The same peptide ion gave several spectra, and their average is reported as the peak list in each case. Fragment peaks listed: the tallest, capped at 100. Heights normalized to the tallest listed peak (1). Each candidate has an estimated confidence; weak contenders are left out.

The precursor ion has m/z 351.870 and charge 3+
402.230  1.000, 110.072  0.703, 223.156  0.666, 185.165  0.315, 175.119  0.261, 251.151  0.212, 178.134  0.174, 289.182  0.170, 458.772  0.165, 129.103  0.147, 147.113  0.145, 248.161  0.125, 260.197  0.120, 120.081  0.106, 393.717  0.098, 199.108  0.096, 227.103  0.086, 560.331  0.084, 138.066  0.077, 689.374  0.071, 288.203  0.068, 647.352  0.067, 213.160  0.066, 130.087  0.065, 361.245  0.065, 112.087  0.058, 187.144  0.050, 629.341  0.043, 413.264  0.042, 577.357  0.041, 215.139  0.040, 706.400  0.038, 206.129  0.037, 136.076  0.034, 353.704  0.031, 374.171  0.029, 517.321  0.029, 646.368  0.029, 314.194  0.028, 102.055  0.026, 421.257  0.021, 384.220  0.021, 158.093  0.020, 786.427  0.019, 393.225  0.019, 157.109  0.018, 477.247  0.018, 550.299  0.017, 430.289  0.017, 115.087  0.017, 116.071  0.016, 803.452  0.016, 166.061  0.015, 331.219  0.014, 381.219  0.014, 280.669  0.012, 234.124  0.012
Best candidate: HIPEFVRR
Chance of being right: 99%
Theoretical neutral mass: 1052.5879 Da; Share of listed intensity explained: 70%; Order not fixed by the main ion series: none
Peak identities:
y1	175.119
y2	331.219
y3	430.289
y4	577.357
y4^2+	289.182
y5	706.400
y5^2+	353.704
y6	803.452
y6^2+	402.230
y7^2+	458.772
b2	251.151
b4	477.247
y1-H2O	157.109
y1-NH3	158.093
y2-NH3	314.194
y3-NH3	413.264
y4-NH3	560.331
y4-NH3^2+	280.669
y5-NH3	689.374
y6-NH3	786.427
y6-H2O^2+	393.225
y6-NH3^2+	393.717
a2	223.156
internal-PE-CO	199.108
internal-PE	227.103
internal-PEF	374.171
internal-PEFVR	629.341
imm. E	102.055
imm. H	110.072
imm. R-NH3	112.087
imm. F	120.081

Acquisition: Organism of origin: Escherichia coli. Fragmentation type: HCD.